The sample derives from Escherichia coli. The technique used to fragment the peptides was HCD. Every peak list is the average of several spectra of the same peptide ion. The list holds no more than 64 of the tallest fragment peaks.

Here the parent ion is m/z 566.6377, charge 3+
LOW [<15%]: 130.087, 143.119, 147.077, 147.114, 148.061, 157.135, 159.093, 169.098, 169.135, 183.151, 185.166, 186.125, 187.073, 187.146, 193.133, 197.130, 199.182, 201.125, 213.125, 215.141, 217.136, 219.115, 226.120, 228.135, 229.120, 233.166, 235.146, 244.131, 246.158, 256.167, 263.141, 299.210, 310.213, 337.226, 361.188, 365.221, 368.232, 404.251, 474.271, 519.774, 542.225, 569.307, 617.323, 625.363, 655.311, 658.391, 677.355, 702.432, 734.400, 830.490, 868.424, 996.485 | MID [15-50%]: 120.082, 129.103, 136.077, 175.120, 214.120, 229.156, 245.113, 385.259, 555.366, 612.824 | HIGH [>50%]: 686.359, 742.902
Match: GGVIFSVADQFGIPIR + a sodium ion in place of a proton (+21.982 Da) (site open)
Confidence: firm, 99%
From protein: Signal recognition particle receptor FtsY (ftsY, P10121)
Peaks accounted for: 175.120 y1 | 385.259 y3 | 193.133 y3++ | 555.366 y5 | 702.432 y6 | 830.490 y7 | 519.774 y9++ | 569.307 y10++ | 612.824 y11++ | 686.359 y12++ | 742.902 y13++ | 214.120 b3 | 474.271 b5 | 868.424 b9 | 996.485 b10 | 368.232 y3-NH3 | 677.355 y12-H2O++ | 186.125 a3 | 120.082 imm(F)